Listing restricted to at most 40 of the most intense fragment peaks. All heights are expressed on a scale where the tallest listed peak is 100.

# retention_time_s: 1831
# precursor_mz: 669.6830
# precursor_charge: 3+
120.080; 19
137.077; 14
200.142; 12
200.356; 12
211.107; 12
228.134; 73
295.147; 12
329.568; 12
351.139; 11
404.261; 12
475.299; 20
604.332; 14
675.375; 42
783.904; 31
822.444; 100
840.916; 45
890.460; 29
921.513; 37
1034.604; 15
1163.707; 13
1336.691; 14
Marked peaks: 404.261 = y3; 475.299 = y4; 604.332 = y5; 675.375 = y6; 822.444 = y7; 921.513 = y8; 1034.604 = y9; 1336.691 = y11; 783.904 = y13++; 840.916 = y14++; 890.460 = y15++; 228.134 = b2; 211.107 = b2-NH3; 200.142 = a2; 120.080 = F immonium
Likeliest peptide: INVNTEC[+71.0371]QLVFAEATRK
Conf.: favoured

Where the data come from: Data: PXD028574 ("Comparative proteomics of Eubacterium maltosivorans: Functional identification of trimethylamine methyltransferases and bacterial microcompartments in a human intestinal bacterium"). organism=Eubacterium maltosivorans. Conditions of this sample: material: cells; medium: basal medium with 2.5 g/L peptone and 2.5 g/L yeast extract; time: late exponential phase. Enzymatic digestion was performed using trypsin. The fragmentation method was HCD, and the measurements were made on Orbitrap Exploris 480.